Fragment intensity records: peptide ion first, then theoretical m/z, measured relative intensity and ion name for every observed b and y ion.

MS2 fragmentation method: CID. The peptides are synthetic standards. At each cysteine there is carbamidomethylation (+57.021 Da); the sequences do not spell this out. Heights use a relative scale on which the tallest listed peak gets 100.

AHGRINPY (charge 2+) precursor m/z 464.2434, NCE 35
<pre>
182.081,"11" = y1
209.103,"47" = b2
279.134,"81" = y2
325.180,"19" = b6++
360.195,"6" = y6++
373.706,"44" = b7++
393.177,"6" = y3
422.226,"6" = b4
428.725,"83" = y7++
535.310,"11" = b5
649.353,"94" = b6
662.362,"3" = y5
719.383,"100" = y6
746.406,"6" = b7
</pre>

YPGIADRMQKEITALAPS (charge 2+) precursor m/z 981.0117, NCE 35
<pre>
431.229,"1" = b4
580.798,"2" = b10++
617.293,"2" = b6
672.393,"2" = y7
701.861,"2" = b12++
752.385,"2" = b13++
773.394,"2" = b7
787.903,"5" = b14++
801.435,"2" = y8
822.443,"2" = y15++
844.445,"27" = b15++
850.954,"7" = y16++
879.964,"100" = b16++
899.480,"3" = y17++
904.435,"2" = b8
928.490,"8" = b17++
929.530,"5" = y9
1032.493,"8" = b9
1160.588,"3" = b10
1289.631,"3" = b11
1344.730,"2" = y12
1402.715,"4" = b12
1758.921,"3" = b16
</pre>